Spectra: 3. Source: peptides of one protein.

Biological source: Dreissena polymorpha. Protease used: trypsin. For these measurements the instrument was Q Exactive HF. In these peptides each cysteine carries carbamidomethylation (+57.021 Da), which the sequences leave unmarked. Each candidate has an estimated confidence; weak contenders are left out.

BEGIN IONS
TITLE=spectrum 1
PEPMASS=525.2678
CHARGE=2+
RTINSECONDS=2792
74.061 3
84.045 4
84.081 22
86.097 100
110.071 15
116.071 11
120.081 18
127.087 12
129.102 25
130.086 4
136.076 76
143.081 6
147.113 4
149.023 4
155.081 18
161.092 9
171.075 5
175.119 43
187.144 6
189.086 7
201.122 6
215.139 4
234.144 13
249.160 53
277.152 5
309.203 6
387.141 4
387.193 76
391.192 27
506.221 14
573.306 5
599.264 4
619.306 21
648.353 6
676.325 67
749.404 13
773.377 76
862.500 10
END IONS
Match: LYPGLDTDR (confidence 99%)
Annotated peaks: 74.061 [T immonium] | 86.097 [L/I immonium] | 127.087 [internal PG-CO] | 136.076 [Y immonium] | 155.081 [internal PG] | 175.119 [y1] | 249.160 [a2] | 277.152 [b2] | 387.193 [y7(2+)] | 391.192 [y3] | 506.221 [y4] | 599.264 [internal PGLDTD] | 619.306 [y5] | 676.325 [y6] | 773.377 [y7]

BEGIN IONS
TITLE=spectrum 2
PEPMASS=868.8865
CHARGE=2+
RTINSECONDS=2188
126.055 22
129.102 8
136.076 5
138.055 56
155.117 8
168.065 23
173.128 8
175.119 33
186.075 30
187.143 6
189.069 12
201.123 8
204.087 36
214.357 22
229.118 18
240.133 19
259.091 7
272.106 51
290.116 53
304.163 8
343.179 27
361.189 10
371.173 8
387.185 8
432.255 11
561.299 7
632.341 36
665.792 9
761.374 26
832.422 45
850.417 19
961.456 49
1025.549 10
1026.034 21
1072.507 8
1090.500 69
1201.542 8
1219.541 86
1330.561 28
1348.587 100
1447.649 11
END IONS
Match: MGTVEEEEAEAEKER (confidence 99%)
Annotated peaks: 173.128 [internal TV-CO] | 175.119 [y1] | 189.069 [b2] | 201.123 [internal TV] | 229.118 [internal VE] | 259.091 [internal EE] | 272.106 [b3-H2O] | 290.116 [b3] | 304.163 [y2] | 371.173 [b4-H2O] | 387.185 [internal EKE] | 432.255 [y3] | 561.299 [y4] | 632.341 [y5] | 665.792 [y11-H2O(2+)] | 761.374 [y6] | 832.422 [y7] | 961.456 [y8] | 1090.500 [y9] | 1201.542 [y10-H2O] | 1219.541 [y10] | 1330.561 [y11-H2O] | 1348.587 [y11] | 1447.649 [y12]

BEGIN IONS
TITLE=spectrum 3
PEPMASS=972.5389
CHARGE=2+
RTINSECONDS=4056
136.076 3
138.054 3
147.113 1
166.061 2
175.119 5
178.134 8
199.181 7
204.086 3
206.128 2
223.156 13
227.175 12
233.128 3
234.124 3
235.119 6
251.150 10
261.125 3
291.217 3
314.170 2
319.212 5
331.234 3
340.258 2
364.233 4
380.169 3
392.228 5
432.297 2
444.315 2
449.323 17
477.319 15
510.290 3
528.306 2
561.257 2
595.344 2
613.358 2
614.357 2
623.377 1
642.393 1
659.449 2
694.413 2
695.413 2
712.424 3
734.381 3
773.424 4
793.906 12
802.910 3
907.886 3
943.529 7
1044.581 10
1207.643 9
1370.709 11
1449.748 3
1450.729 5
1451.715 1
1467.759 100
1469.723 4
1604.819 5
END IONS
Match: IILHPYYTGLSNINGIR (confidence 99%)
Annotated peaks: 136.076 [Y immonium] | 175.119 [y1] | 199.181 [a2] | 223.156 [internal LH-CO] | 227.175 [b2] | 233.128 [internal PY-CO] | 235.119 [internal HP] | 251.150 [internal LH] | 261.125 [internal PY] | 340.258 [b3] | 364.233 [internal ILH] | 449.323 [a4] | 477.319 [b4] | 734.381 [y13(2+)] | 773.424 [y7] | 793.906 [y14-H2O(2+)] | 802.910 [y14(2+)] | 943.529 [y9] | 1044.581 [y10] | 1207.643 [y11] | 1370.709 [y12] | 1449.748 [y13-H2O] | 1450.729 [y13-NH3] | 1467.759 [y13] | 1604.819 [y14]

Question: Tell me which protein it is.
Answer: Peptidase S1 domain-containing protein (DPMN_149688, A0A9D4FGA7).

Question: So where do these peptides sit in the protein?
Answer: IILHPYYTGLSNINGIR (269-285), LYPGLDTDR (375-383), MGTVEEEEAEAEKER (458-472).

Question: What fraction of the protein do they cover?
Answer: Sequence coverage: 41/513 residues, 8%.